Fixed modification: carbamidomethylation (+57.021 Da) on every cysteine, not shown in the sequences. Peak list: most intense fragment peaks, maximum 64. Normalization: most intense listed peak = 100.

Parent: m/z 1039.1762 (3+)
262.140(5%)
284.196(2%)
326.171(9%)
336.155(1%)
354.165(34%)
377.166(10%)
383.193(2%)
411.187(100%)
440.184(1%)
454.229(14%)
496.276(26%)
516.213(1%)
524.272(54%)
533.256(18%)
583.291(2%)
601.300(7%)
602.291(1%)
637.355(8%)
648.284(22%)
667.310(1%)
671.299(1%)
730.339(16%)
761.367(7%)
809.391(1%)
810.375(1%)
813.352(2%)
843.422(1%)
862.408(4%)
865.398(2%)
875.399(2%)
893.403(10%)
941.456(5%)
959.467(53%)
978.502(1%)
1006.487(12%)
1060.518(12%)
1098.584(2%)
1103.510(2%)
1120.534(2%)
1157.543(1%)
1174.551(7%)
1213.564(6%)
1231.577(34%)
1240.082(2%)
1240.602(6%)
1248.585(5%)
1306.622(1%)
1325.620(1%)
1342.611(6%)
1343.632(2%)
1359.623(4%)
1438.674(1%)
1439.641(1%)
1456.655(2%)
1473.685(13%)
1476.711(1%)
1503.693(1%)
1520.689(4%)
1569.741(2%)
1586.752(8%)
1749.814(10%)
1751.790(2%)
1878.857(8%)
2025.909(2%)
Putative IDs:
#1 [Gln->pyro-Glu]-QELGLLPVEQFEYLNQGNTPTIDGVDDK	secure, 99%
Modifications: cyclisation to pyroglutamate on the N-terminus
Chemical formula: C138H211N33O49
Monoisotopic mass: 3114.5033 Da
Error: +1.1 ppm
Matched intensity: 88%
Protein match: Uncharacterized protein (SMACR_04508, A0A8S8ZUT6)
Position in protein: 292-319
Protein's organism: Sordaria macrospora
Neutral mass: 3114.507 Da
Ion assignments:
262.140  y2
284.196  int. LGL
326.171  a3
336.155  b3-H2O
354.165  b3
377.166  y3
383.193  a4
411.187  b4
440.184  int. FEY
454.229  int. PVEQ
496.276  a5
524.272  b5
533.256  y5
601.300  int. PVEQF
637.355  b6
648.284  y6
730.339  int. PVEQFE
761.367  y7
862.408  y8
941.456  y9-H2O
959.467  y9
1060.518  y10
1157.543  y11-NH3
1174.551  y11
1213.564  y12-H2O
1231.577  y12
1240.082  y22++
1342.611  y13-NH3
1359.623  y13
1456.655  y14-NH3
1473.685  y14
1569.741  y15-NH3
1586.752  y15
1749.814  y16
1878.857  y17

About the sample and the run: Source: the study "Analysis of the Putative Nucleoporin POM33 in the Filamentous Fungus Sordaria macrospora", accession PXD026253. Sample origin: Sordaria macrospora. Mycelium grown 3 d in liquid BMM; anti-TagRFP-T immunoprecipitation on Protein G Dynabeads; SDS-PAGE, lanes cut into 4 pieces, tryptic in-gel digestion, C18 StageTips; nanoLC C18 94 min gradient, Q Exactive HF, top10 HCD DDA; MaxQuant LFQ. Sample details: material: mycelium; medium: biomalt maize medium (BMM), liquid; time: 3 days growth; extract: anti-TagRFP-T pulldown, in-gel tryptic digest. The peptides result from digestion with trypsin. Mass spectrometer used: Q Exactive HF. Fragment peaks have been charge-reduced to 1+ wherever their charge could be determined.